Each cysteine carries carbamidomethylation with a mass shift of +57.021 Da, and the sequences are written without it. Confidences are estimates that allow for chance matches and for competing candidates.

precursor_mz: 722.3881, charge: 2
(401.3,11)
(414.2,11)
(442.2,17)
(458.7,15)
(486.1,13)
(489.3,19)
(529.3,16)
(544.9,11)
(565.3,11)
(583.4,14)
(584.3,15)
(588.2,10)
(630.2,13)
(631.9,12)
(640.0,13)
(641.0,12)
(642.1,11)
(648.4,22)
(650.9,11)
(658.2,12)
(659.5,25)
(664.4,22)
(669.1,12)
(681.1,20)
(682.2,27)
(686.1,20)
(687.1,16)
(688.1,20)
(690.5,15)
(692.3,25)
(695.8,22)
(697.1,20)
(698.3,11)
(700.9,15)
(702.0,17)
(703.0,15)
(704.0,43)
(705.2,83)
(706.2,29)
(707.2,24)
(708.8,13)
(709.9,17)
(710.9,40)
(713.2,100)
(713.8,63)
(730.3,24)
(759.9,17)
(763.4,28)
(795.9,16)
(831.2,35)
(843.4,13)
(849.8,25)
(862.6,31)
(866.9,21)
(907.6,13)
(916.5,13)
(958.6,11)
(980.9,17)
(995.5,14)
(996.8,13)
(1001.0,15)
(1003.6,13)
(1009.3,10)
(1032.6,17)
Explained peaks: 489.3 -> y5 | 588.2 -> y6 | 659.5 -> y7 | 730.3 -> y8 | 843.4 -> y9 | 958.6 -> y10 | 486.1 -> b4 | 584.3 -> b5-NH3 | 697.1 -> b6-NH3 | 713.2 -> prec-H2O++ | 698.3 -> b6-NH3 iso1
Sequence: QDLEDIAAVALASK, 99%
Mods: none
Elemental formula: C62H106N16O23
Mass error: -0.0 ppm
Bonds covered: 6 of 13
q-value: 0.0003
Measured neutral mass: 1442.762 Da

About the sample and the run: Enzymatic digestion was performed using trypsin. Fragmentation was carried out by CID. Fragment tolerance: 0.5 m/z.